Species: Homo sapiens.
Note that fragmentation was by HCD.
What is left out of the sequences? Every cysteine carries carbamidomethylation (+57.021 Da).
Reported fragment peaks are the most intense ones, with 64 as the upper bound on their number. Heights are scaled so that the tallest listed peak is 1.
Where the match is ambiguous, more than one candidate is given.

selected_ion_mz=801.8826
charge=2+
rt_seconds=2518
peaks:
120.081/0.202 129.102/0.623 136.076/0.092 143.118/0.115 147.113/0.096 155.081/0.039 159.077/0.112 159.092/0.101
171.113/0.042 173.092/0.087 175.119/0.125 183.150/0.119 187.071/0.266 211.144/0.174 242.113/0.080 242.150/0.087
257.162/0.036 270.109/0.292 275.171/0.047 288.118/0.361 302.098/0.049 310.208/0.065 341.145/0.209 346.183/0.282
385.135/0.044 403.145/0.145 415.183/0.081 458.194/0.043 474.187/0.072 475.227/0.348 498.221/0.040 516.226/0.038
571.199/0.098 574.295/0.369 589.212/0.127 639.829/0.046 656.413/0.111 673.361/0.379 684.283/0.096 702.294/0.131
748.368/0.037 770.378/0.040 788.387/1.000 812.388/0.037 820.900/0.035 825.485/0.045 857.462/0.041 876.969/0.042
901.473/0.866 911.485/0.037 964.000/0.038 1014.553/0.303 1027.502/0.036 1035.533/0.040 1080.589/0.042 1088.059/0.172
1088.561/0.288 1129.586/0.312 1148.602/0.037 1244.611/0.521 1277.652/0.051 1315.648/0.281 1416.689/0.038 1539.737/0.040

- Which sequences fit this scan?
  #1 DATADDLIDVVEGNR: 0.99

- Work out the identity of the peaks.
  AT-H2O internal 155.08 | a2 159.08 | AT internal 173.09 | y1 175.12 | b2 187.07 | b3-H2O 270.11 | b3 288.12 | ADD internal 302.10 | b4-H2O 341.15 | y3 346.18 | TADD internal 403.15 | ADDL internal 415.18 | y4-NH3 458.19 | b5 474.19 | y4 475.23 | b6-H2O 571.20 | y5 574.30 | b6 589.21 | y6 673.36 | b7-H2O 684.28 | b7 702.29 | y7-H2O 770.38 | y7 788.39 | y8 901.47 | y9 1014.55 | y10 1129.59 | y11 1244.61 | y12 1315.65 | y13 1416.69

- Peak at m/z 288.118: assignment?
  m/z 288.118 represents b3, namely the first 3 residues (DAT), charge 1+.

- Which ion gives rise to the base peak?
  mz=788.387; ion=y7; description=the last 7 residues (DVVEGNR), charge 1+

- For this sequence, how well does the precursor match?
  The deviation from the calculated m/z of 801.8839 is -1.7 ppm.